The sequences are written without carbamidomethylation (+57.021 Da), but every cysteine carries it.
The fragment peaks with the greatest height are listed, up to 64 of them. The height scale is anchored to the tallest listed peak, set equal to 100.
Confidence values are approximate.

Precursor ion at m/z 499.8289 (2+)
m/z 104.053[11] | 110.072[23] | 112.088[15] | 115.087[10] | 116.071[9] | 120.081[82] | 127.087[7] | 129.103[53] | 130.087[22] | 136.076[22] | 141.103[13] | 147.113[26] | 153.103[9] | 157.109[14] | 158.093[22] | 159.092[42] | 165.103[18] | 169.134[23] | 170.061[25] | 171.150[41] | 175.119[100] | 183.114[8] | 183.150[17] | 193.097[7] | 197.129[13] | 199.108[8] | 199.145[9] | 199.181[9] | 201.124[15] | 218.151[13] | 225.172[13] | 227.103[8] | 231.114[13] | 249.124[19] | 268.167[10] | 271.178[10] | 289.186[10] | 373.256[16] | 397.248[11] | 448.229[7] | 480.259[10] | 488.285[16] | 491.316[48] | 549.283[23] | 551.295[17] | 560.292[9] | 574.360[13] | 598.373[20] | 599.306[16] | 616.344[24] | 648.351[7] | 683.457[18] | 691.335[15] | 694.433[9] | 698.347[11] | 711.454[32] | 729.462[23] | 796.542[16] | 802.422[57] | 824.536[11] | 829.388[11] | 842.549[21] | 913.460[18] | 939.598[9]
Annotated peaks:
mz,ion
175.119,y1
729.462,y7
842.549,y8
598.373,b6
711.454,b7
824.536,b8
157.109,y1-H2O
158.093,y1-NH3
271.178,y2-NH3
694.433,b7-NH3
683.457,a7
796.542,a8
491.316,p-NH3^2
112.088,immonium R-NH3
Possible identities:
- RLGISALIR, 99%
Calculated monoisotopic mass: 997.6396 Da | Intensity explained: 28% | Cleavages seen: 5 of 8 | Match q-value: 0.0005 | Taxon: Neurospora crassa | Precursor neutral mass: 997.643 Da

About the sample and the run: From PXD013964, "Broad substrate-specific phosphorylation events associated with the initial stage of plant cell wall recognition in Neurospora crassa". Sample species: Neurospora crassa. Recorded for this sample: strain: FGSC 2489; genotype: wild type; medium: Vogel's salts, pre-grown on 2% sucrose; treatment: D-xylose; dose: 2 mM; time: 2 minute. Proteins were cut into peptides with trypsin. Mass spectrometer: Q Exactive.